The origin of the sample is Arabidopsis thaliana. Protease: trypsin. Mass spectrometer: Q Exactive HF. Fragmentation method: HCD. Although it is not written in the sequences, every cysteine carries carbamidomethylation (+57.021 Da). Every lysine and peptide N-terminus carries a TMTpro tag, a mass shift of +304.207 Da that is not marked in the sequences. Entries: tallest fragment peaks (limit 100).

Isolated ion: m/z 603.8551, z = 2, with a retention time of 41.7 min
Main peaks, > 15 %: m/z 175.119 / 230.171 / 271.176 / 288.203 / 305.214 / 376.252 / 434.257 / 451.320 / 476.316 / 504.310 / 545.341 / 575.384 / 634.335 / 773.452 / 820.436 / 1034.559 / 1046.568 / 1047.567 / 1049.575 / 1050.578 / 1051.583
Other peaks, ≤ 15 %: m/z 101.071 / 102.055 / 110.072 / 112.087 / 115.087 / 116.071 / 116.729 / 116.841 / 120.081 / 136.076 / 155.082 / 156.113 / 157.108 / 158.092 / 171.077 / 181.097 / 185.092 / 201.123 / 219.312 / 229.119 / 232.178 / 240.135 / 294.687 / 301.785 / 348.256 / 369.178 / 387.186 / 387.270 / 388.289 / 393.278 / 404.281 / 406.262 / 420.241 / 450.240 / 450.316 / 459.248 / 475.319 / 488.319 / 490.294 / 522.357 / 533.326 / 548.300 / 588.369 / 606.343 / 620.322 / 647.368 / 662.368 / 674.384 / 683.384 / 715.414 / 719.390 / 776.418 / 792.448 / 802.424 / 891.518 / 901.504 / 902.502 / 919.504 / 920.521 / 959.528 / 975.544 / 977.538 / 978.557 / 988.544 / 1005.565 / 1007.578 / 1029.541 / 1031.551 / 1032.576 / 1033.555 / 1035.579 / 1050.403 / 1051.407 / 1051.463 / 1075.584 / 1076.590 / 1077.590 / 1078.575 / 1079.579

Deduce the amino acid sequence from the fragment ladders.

The precursor at m/z 603.8551, charge 2+, has a neutral mass of 1205.696 Da.

y series, read from the C-terminus, starting from water plus a proton (19.018):
y1 175.119: +156.101 = R
y2 288.203: +113.084 = L/I
y3 387.270: +99.067 = V
y4 488.319: +101.049 = T
y5 545.341: +57.022 = G
y6 674.384: +129.043 = E
y7 773.452: +99.068 = V
Last y ion to whole peptide (MH+): 433.25 = E with the terminal +304.21

b series, read from the N-terminus, beginning at a proton (1.007):
b1 434.257: +433.250 = E with the terminal +304.21
b2 533.326: +99.069 = V
b3 662.368: +129.042 = E
b4 719.390: +57.022 = G
b5 820.436: +101.046 = T
b6 919.504: +99.068 = V
Step from the final b ion to the whole peptide (MH+ - H2O): 269.19 = a gap that may be L/I + R (this step gives no order)

Matched to EVEGTVLR, 1205.694 Da calc. The ladders do not distinguish L from I.

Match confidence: very strong
Assignments: 175.119 = y1, 288.203 = y2, 387.270 = y3, 488.319 = y4, 545.341 = y5, 674.384 = y6, 773.452 = y7, 434.257 = b1, 533.326 = b2, 662.368 = b3, 719.390 = b4, 820.436 = b5, 919.504 = b6, 157.108 = y1-H2O, 158.092 = y1-NH3, 271.176 = y2-NH3, 802.424 = b5-H2O, 406.262 = a1, 387.186 = int VEGT, 102.055 = E immonium, 112.087 = R-NH3 immonium, 305.214 = tag ion